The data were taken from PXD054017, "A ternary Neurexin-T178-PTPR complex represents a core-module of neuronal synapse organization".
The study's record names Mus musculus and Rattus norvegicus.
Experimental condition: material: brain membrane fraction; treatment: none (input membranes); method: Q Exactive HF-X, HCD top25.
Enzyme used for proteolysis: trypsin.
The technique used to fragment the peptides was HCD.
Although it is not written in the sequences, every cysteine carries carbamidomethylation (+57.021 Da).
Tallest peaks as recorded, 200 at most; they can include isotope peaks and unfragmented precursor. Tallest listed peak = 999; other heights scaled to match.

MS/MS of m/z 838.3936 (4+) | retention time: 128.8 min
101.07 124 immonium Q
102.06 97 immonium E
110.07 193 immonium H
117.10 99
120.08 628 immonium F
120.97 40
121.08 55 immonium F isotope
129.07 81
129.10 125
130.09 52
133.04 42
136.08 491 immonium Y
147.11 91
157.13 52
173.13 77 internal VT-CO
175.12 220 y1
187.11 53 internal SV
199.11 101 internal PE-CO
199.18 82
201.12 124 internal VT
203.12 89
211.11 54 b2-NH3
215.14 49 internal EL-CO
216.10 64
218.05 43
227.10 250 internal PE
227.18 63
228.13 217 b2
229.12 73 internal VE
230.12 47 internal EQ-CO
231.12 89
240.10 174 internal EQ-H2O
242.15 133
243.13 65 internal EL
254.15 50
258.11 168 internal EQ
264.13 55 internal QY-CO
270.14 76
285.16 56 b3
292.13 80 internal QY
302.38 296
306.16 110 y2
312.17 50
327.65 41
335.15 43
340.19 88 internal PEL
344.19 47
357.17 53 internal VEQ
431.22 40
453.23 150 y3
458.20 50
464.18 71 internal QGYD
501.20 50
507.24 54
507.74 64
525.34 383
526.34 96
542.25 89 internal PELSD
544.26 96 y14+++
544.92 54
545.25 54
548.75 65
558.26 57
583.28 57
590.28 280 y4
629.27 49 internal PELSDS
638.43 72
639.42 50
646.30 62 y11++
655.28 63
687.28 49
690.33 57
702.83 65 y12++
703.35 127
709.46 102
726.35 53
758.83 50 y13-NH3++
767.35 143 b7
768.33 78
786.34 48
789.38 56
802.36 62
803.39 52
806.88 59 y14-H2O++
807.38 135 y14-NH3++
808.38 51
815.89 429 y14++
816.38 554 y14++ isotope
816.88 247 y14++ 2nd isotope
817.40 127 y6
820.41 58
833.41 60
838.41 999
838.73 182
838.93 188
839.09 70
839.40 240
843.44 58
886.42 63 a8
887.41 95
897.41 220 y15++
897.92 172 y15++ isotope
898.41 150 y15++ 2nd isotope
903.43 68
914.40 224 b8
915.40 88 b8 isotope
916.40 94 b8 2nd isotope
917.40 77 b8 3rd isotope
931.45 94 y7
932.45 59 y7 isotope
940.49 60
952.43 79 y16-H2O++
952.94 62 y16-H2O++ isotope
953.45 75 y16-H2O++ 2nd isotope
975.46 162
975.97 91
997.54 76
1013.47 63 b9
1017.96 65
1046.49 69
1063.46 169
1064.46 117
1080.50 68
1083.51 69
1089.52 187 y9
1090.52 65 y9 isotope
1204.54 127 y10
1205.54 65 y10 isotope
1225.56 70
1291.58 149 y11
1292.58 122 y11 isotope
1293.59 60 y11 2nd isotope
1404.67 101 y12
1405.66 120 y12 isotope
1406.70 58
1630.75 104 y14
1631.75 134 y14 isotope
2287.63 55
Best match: VQGYDGFFVTSVEQYPELSDSANNIHFMR
Reliability: 0.99
PTMs: none
Bond coverage: 17 of 28
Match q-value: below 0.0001
Residues the ladder does not order: V1-Q2, Y4-F7, T10-Q14, P16-E17, S21-A22, N24-I25